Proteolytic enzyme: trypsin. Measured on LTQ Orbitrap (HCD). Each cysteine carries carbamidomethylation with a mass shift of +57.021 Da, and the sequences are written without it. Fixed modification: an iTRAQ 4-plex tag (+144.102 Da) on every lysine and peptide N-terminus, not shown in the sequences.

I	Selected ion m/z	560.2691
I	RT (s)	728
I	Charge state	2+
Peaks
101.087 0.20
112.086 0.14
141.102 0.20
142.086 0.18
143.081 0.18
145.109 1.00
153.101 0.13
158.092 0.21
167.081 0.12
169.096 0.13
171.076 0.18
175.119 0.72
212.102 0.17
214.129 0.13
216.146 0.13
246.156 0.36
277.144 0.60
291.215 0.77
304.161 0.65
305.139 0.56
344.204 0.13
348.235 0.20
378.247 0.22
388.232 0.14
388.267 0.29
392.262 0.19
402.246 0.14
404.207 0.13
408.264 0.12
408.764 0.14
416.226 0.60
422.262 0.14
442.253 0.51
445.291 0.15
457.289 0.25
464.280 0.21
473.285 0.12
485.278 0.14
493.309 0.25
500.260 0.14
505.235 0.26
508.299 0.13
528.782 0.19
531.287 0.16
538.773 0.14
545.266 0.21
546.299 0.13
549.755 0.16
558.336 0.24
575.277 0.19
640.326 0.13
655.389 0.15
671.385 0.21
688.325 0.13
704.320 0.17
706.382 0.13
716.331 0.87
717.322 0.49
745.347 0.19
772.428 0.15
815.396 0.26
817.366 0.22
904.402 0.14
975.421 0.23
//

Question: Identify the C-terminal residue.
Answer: Arginine, R.

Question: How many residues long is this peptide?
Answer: A total of 9 residues.

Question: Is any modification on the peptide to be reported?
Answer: No, none to report.

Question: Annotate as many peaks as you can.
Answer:
  112.086 imm R-NH3
  145.109 cleaved tag
  158.092 y1-NH3+
  175.119 y1+
  216.146 b1+
  246.156 y2+
  388.232 a3+
  416.226 b3+
  545.266 b4+
  575.277 y5+
  704.320 y6+
  745.347 b6+
  904.402 y8+

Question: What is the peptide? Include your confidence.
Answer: AAEEAEEAR
Certainty: 99%

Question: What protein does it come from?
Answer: Plectin (PLEC, Q15149), residues 2226 to 2234.